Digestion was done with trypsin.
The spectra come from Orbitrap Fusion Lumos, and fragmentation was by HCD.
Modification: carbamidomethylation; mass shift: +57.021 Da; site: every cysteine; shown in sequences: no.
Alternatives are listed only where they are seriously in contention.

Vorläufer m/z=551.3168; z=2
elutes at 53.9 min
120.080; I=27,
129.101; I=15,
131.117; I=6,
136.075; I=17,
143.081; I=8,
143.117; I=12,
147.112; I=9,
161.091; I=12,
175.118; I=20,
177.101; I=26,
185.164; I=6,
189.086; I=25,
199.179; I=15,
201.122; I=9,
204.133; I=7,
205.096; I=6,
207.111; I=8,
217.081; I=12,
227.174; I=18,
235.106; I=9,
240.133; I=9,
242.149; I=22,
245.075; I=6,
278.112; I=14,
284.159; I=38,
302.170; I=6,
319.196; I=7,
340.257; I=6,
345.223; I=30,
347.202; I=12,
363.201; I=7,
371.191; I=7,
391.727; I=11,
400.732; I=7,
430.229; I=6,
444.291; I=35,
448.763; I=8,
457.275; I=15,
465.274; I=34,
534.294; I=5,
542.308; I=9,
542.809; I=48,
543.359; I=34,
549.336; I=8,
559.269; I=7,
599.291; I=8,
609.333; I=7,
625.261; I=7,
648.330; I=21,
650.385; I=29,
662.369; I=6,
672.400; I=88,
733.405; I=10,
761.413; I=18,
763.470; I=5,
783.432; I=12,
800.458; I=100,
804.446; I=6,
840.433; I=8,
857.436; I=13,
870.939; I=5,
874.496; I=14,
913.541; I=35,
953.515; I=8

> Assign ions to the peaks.
| m/z | ion |
|---|---|
| 175.12 | y1 |
| 345.22 | y3 |
| 444.29 | y4 |
| 543.36 | y5 |
| 672.40 | y6 |
| 800.46 | y7 |
| 400.73 | y7 2+ |
| 913.54 | y8 |
| 457.28 | y8 2+ |
| 189.09 | b2 |
| 302.17 | b3 |
| 430.23 | b4 |
| 559.27 | b5 |
| 783.43 | y7-NH3 |
| 391.73 | y7-H2O 2+ |
| 448.76 | y8-NH3 2+ |
| 284.16 | b3-H2O |
| 161.09 | a2 |
| 542.31 | precursor-H2O 2+ |
| 242.15 | int LQ |
| 371.19 | int LQE |

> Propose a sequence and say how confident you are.
STLQEVVGIR (very high, 99%)
Likely also present: LLIIGNSSVGK (2+, m/z 550.84): y1 147.11, y2 204.13, b2 227.17, b3 340.26, y7 648.33, y8 761.41, y9 874.50